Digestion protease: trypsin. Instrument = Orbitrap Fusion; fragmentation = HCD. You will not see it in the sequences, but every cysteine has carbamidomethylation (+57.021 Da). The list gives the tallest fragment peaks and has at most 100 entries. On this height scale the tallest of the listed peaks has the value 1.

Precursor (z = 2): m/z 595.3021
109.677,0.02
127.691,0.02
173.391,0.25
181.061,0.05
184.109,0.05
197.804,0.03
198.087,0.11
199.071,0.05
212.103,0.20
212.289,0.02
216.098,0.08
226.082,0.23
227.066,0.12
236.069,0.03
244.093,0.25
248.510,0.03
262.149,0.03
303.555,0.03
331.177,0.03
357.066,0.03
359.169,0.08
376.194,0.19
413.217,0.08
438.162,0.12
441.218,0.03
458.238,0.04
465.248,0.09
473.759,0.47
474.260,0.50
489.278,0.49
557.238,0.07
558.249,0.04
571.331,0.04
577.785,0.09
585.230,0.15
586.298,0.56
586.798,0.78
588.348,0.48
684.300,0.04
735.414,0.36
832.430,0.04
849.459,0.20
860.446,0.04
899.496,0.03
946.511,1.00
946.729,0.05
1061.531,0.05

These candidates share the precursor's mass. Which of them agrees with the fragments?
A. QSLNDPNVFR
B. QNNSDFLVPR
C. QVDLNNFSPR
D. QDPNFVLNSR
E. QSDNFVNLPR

It is D, QDPNFVLNSR. The b and y ion matches total 3 for A, 1 for B, 1 for C, 10 for D and 2 for E.

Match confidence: 99%
Ion assignments:
946.511,y8+
586.798,precursor-H2O++ isotope
586.298,precursor-H2O++
474.260,y8++ isotope
489.278,y4+
588.348,y5+
473.759,y8++
735.414,y6+
244.093,b2+
226.082,b2-H2O+
849.459,y7+
212.103,int. PN
376.194,y3+
585.230,b5-NH3+
438.162,b4-NH3+
227.066,b2-NH3+
465.248,y8-NH3++
216.098,a2+
359.169,y3-NH3+
1061.531,y9+
184.109,int. PN-CO
684.300,b6-NH3+
832.430,y7-NH3+
458.238,int. PNFV
262.149,y2+